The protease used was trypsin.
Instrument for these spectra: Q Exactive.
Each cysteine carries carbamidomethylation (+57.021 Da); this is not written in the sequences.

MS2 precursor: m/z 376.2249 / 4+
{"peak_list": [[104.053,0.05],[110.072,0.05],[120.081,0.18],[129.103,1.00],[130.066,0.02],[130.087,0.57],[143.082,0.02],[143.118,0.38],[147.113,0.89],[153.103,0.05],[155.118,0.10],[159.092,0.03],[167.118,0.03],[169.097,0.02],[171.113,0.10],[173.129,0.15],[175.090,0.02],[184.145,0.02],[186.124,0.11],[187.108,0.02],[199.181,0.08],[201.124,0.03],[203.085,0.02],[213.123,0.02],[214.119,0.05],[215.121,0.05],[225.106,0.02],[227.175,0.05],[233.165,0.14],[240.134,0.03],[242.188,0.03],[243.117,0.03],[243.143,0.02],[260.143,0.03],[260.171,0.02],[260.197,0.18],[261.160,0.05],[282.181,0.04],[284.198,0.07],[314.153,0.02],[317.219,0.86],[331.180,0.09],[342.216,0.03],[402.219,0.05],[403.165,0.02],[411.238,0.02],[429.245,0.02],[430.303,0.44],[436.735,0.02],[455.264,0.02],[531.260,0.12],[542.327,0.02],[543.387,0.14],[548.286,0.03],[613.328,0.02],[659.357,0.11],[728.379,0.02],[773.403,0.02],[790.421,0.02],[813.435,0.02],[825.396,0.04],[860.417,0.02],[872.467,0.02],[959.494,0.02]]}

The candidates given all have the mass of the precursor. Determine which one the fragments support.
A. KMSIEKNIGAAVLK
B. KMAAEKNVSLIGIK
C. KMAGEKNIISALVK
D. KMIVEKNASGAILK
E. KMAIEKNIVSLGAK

KMAAEKNVSLIGIK, choice B. Matching b and y ions: 4 for A, 14 for B, 6 for C, 3 for D and 3 for E.

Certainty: 99%
Annotated peaks: immonium M 104.053 | y1-18 129.103 | y1-17 130.087 | int. AA 143.082 | int. IG-28 143.118 | y1 147.113 | int. VS-18 169.097 | int. IG 171.113 | int. SL-28 173.129 | int. MA-28 175.090 | int. NV-28 186.124 | int. VS 187.108 | int. LI-28 199.181 | int. SL 201.124 | int. MA 203.085 | int. NV 214.119 | int. LI 227.175 | y2-18 242.188 | b2-17 243.117 | b2 260.143 | y2 260.197 | int. LIG 284.198 | b3-17 314.153 | y3 317.219 | b3 331.180 | int. KNV 342.216 | b4 402.219 | int. MAAE 403.165 | int. KNVS 429.245 | y4 430.303 | b8(2+) 436.735 | b5 531.260 | y10-17(2+) 542.327 | y5 543.387 | b6 659.357 | b7 773.403 | b8 872.467 | b9 959.494